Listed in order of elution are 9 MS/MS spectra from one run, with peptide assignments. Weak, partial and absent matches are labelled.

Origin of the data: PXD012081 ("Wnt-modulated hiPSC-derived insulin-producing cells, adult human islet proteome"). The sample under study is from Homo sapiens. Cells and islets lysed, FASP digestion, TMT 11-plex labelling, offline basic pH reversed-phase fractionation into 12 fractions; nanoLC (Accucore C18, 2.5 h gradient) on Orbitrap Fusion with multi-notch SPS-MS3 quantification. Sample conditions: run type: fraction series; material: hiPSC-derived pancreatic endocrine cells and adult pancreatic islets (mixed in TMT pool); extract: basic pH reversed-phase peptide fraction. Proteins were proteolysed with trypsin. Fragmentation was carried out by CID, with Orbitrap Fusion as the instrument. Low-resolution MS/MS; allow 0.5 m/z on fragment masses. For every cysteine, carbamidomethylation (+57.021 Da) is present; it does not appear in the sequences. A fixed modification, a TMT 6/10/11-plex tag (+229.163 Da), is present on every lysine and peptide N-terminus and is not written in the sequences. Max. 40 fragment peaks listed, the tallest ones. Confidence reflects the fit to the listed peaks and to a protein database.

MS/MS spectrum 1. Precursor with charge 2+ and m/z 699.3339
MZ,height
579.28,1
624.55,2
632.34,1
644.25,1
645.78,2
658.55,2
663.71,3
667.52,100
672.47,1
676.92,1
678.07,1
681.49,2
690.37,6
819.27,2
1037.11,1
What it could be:
  MTVEEQM(+15.99)ER (90%)
Mods: oxidation on M7 | Formula: C53[13C]4H97N14[15N]O21S2 | Calculated monoisotopic mass: 1396.6529 Da | Matched intensity: 0% | Precursor neutral mass: 1396.653 Da | Residues the ladder does not order: M1-R9
Identified fragments: no assignments

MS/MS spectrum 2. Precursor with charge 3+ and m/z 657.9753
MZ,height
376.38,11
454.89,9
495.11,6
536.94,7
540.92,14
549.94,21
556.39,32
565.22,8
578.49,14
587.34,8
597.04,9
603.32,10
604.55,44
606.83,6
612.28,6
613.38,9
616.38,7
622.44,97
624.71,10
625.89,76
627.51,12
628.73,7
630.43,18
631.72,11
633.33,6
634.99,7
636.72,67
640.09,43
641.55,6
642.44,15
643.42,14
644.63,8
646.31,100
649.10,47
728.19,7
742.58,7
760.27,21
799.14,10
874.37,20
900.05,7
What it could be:
  LESGGSNPTTSDSYGDR (90%)
Mods: only the fixed ones | Formula: C77[13C]4H127N22[15N]O34 | Calculated monoisotopic mass: 1970.9020 Da | Matched intensity: 13% | Precursor neutral mass: 1970.904 Da | Residues the ladder does not order: L1-G4, G5-S6, P8-T9, S11-D12, S13-R17
Identified fragments: b_9²⁺ at 536.94, y_10²⁺ at 549.94, b_10²⁺ at 587.34, y_5 at 597.04, y_11²⁺ at 606.83, b_4 at 616.38, b_6 at 760.27, y_7 at 799.14, b_7 at 874.37

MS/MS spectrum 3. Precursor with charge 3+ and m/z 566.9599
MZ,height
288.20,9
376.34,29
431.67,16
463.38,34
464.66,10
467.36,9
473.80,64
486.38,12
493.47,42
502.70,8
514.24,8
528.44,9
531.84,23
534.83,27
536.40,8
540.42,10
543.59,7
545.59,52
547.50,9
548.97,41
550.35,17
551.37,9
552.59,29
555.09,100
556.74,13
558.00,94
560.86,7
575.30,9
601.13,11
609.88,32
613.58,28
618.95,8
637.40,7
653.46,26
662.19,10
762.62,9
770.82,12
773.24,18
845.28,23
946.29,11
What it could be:
  TAEEICESSSK (90%)
Mods: only the fixed ones | Formula: C64[13C]8H121N15[15N]2O27S | Calculated monoisotopic mass: 1697.8548 Da | Matched intensity: 24% | Precursor neutral mass: 1697.858 Da | Residues the ladder does not order: T1-C6
Identified fragments: y_1 at 376.34, y_2 at 463.38, b_6²⁺ at 467.36, b_3-NH3 at 514.24, b_7²⁺ at 531.84, y_3 at 550.35, b_8²⁺ at 575.30, b_9-H2O²⁺ at 609.88, b_9²⁺ at 618.95, y_4 at 637.40, b_10-H2O²⁺ at 653.46, b_10²⁺ at 662.19

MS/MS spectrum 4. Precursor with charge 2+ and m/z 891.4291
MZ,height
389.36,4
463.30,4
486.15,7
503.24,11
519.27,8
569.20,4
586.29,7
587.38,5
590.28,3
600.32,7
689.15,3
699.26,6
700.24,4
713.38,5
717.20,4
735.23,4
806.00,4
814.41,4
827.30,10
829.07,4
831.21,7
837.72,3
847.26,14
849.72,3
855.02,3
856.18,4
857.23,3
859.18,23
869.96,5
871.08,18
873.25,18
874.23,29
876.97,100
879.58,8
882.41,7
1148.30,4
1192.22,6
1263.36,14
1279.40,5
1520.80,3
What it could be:
  GSESPNSFLDQESR (90%)
Mods: only the fixed ones | Formula: C71[13C]4H117N20[15N]O29 | Calculated monoisotopic mass: 1780.8431 Da | Matched intensity: 21% | Precursor neutral mass: 1780.844 Da | Residues the ladder does not order: G1-E3, P5-L9, Q11-E12, S13-R14
Identified fragments: b_3 at 503.24, y_4 at 519.27, b_4 at 590.28, b_7-NH3 at 871.08, parent-H2O²⁺ at 882.41, b_9 at 1148.30, y_10 at 1192.22, b_10 at 1263.36, y_11 at 1279.40, b_12 at 1520.80

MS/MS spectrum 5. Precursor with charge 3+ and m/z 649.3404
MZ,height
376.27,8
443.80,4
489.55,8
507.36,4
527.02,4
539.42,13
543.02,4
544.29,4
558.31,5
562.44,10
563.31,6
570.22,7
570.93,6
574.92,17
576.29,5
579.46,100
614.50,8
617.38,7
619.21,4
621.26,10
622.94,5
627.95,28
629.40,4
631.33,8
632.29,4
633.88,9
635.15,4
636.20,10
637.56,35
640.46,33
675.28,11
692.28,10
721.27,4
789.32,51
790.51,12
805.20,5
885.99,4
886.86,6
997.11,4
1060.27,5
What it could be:
  VCSVNPPSAIEM(+15.99)QLR (99%)
Mods: oxidation on M12 | Formula: C79[13C]4H141N22[15N]O26S2 | Calculated monoisotopic mass: 1944.9964 Da | Matched intensity: 51% | Precursor neutral mass: 1944.999 Da | Residues the ladder does not order: V1-S3, P6-A9, E11-R15
Identified fragments: b_3-H2O at 558.31, b_9-H2O²⁺ at 562.44, b_3 at 576.29, y_10²⁺ at 579.46, b_10²⁺ at 627.95, y_11²⁺ at 636.20, b_4 at 675.28, y_5 at 692.28, b_5 at 789.32, b_5 M+1 at 790.51, y_6 at 805.20

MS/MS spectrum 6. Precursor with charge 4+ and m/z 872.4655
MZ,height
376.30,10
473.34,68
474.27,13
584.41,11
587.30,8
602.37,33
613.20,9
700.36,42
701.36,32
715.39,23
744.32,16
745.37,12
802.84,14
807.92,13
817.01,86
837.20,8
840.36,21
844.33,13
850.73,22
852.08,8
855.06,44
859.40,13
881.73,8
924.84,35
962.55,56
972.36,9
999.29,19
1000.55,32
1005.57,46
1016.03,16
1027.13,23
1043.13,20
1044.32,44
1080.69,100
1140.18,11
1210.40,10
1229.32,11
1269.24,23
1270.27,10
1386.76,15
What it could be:
  VDSETNIEASKLPTSEPEADAEIEPK (90%)
Mods: only the fixed ones | Formula: C142[13C]12H251N32[15N]3O55 | Calculated monoisotopic mass: 3485.8233 Da | Matched intensity: 40% | Precursor neutral mass: 3485.833 Da | Residues the ladder does not order: V1-K11, L12-T14, P17-A19, D20-A21
Identified fragments: y_1 at 376.30, y_2 at 473.34, y_2 M+1 at 474.27, y_3-H2O at 584.41, y_3 at 602.37, y_4 at 715.39, b_11²⁺ at 817.01, y_5 at 844.33, b_14²⁺ at 972.36, b_15²⁺ at 1016.03, b_16²⁺ at 1080.69, b_19²⁺ at 1229.32, b_22²⁺ at 1386.76

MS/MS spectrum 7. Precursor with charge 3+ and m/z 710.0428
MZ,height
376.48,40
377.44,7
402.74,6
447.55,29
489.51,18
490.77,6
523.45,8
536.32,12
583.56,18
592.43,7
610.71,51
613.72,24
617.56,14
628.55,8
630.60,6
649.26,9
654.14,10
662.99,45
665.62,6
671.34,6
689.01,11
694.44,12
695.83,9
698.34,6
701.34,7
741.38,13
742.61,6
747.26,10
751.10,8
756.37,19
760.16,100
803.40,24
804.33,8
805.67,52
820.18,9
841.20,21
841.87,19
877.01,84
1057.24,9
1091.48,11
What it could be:
  NVQSFPLDEQMYAK (90%)
Mods: only the fixed ones | Formula: C90[13C]8H152N20[15N]2O28S | Calculated monoisotopic mass: 2127.1076 Da | Matched intensity: 55% | Precursor neutral mass: 2127.107 Da | Residues the ladder does not order: N1-F5, P6-Q10
Identified fragments: y_1 at 376.48, y_1 M+1 at 377.44, y_2 at 447.55, y_3-H2O at 592.43, y_3 at 610.71, b_10²⁺ at 694.44, y_4 at 741.38, b_11-H2O²⁺ at 751.10, b_11²⁺ at 760.16, b_5 at 805.67, b_12²⁺ at 841.87, b_13²⁺ at 877.01

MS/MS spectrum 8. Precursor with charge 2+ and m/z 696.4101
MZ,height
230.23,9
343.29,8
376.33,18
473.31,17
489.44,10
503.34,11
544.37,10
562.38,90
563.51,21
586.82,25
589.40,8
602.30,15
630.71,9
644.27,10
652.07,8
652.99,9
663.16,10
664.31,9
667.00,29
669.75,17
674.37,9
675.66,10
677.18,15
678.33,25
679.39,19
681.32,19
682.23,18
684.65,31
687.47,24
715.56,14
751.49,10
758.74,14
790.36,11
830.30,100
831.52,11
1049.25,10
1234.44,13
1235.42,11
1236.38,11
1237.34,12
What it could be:
  LCVIDWK (99%)
Mods: only the fixed ones | Formula: C59[13C]8H108N12[15N]2O15S | Calculated monoisotopic mass: 1390.8048 Da | Matched intensity: 46% | Precursor neutral mass: 1390.806 Da | Residues the ladder does not order: none
Identified fragments: b_1 at 343.29, y_1 at 376.33, b_2 at 503.34, y_2-H2O at 544.37, y_2 at 562.38, y_2 M+1 at 563.51, b_3 at 602.30, y_3 at 677.18, parent-H2O²⁺ at 687.47, b_4 at 715.56, y_4 at 790.36, b_5 at 830.30

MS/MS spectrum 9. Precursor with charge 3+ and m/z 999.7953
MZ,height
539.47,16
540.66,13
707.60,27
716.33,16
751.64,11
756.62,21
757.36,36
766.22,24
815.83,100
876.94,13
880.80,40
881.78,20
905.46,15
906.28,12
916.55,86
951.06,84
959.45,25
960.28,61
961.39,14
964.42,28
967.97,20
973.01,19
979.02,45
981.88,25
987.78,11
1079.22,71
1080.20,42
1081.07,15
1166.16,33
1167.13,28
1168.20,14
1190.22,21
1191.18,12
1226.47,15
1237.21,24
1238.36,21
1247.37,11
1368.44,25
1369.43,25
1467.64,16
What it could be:
  SMDHFDDIGPSVVMASPGMM(+15.99)QSGLSR (50%)
  SMDHFDDIGPSVVMASPGM(+15.99)MQSGLSR (40%)
The fragments leave the site open.
Precursor neutral mass: 2996.364 Da
Identified fragments under the best match: b_11²⁺ at 716.33, b_13²⁺ at 815.83, b_14²⁺ at 880.80, b_15²⁺ at 916.55, b_16²⁺ at 960.28, y_10 at 1079.22, y_10 M+1 at 1080.20, y_11 at 1166.16, y_11 M+1 at 1167.13, b_8 at 1190.22, b_8 M+1 at 1191.18, y_12 at 1237.21, y_12 M+1 at 1238.36, b_9 at 1247.37, y_13 or b_24²⁺ at 1368.44, y_14 at 1467.64